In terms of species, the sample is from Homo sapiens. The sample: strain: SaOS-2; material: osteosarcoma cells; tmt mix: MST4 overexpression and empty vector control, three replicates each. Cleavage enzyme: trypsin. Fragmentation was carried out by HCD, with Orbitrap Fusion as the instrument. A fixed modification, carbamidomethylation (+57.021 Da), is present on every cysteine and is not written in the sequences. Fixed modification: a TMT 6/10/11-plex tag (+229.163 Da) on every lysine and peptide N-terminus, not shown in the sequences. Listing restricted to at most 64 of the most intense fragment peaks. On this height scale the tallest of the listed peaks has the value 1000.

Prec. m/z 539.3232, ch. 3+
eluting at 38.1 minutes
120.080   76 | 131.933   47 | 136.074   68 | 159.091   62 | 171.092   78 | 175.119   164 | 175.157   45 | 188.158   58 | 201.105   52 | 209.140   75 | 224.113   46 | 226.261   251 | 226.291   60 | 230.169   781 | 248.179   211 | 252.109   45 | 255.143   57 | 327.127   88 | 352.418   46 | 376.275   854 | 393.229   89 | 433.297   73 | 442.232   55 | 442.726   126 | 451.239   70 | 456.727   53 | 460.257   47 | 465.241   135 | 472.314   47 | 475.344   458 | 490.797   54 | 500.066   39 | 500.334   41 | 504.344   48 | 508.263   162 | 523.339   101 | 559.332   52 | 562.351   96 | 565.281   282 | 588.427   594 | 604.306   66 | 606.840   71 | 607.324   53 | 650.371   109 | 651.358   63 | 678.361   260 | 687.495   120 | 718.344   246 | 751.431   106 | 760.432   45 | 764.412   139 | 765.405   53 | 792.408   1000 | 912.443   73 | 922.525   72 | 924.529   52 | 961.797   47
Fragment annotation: 376.275 -> y1, 475.344 -> y2, 588.427 -> y3, 687.495 -> y4, 393.229 -> b1, 508.263 -> b2, 565.281 -> b3, 678.361 -> b4, 792.408 -> b5, 465.241 -> b6 2+, 912.443 -> b6-NH3, 456.727 -> b6-NH3 2+, 650.371 -> a4, 764.412 -> a5, 224.113 -> NH-CO internal, 252.109 -> NH internal, 136.074 -> immonium Y, 230.169 -> whole tag
Sequence: YDGINHVIVK
Match confidence: confident, 99%
Mods: only the fixed ones | Error: -1.3 ppm | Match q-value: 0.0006 | Order taken from the database: none